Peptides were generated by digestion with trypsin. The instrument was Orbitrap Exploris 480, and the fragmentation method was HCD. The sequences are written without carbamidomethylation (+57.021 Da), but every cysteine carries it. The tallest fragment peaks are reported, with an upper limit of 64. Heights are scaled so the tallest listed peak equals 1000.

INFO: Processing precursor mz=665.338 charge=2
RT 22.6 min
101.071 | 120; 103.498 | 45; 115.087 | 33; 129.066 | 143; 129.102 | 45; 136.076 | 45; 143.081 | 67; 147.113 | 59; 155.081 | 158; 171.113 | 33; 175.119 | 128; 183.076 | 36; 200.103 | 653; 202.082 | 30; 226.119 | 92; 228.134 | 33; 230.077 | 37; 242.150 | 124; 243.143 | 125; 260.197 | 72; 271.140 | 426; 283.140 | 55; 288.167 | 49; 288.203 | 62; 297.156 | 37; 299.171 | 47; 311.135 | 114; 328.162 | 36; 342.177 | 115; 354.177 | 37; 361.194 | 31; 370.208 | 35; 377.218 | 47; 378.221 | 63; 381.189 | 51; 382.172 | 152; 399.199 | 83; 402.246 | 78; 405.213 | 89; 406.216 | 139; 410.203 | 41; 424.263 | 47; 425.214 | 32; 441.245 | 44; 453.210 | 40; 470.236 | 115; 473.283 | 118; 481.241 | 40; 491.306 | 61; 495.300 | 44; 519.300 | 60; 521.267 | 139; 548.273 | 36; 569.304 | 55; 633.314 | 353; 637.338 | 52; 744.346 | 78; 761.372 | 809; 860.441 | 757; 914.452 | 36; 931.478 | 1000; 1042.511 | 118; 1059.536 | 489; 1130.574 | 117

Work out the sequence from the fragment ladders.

At charge 2+, a precursor m/z of 665.338 gives a neutral mass of 1328.661 Da.

y ladder from the C-terminus, baseline water + proton = 19.018:
y1 175.119: +156.101 = R
y2 288.203: +113.084 = L/I
y3 402.246: +114.043 = N
y4 473.283: +71.037 = A
y5 633.314: +160.031 = C(+57.02)
y6 761.372: +128.058 = Q
y7 860.441: +99.069 = V
y8 931.478: +71.037 = A
y9 1059.536: +128.058 = Q
y10 1130.574: +71.038 = A
From the last y ion to the whole peptide (MH+): 199.09 = tentatively A + Q, order unknown

b fragments, read from the N-terminus, starting with one proton (1.007):
b? 129.066: +128.059 = tentatively Q, or A + G, order unknown
b? 200.103: +71.037 = A
b? 271.140: +71.037 = A
b? 399.199: +128.059 = Q
b? 470.236: +71.037 = A
b? 569.304: +99.068 = V

That gives [128.059]AAQAVQCANLR; these steps do not settle the rest. L = Leu or Ile.

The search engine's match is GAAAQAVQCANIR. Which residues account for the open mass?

Gap 128.059 -> GA (128.059)
Whole peptide: calculated 1328.662 Da, measured 1328.661.

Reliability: confident
Peak annotations:
| m/z | ion |
|---|---|
| 175.119 | y1 |
| 288.203 | y2 |
| 402.246 | y3 |
| 473.283 | y4 |
| 633.314 | y5 |
| 761.372 | y6 |
| 381.189 | y6^2 |
| 860.441 | y7 |
| 931.478 | y8 |
| 1059.536 | y9 |
| 1130.574 | y10 |
| 129.066 | b2 |
| 200.103 | b3 |
| 271.140 | b4 |
| 399.199 | b5 |
| 470.236 | b6 |
| 569.304 | b7 |
| 744.346 | y6-NH3 |
| 914.452 | y8-NH3 |
| 1042.511 | y9-NH3 |
| 382.172 | b5-NH3 |
| 453.210 | b6-NH3 |
| 101.071 | a2 |
| 243.143 | a4 |
| 115.087 | int. AA-CO |
| 143.081 | int. AA |
| 171.113 | int. AV |
| 228.134 | int. VQ |
| 299.171 | int. QAV |
| 342.177 | int. AAAQ |
| 370.208 | int. AQAV |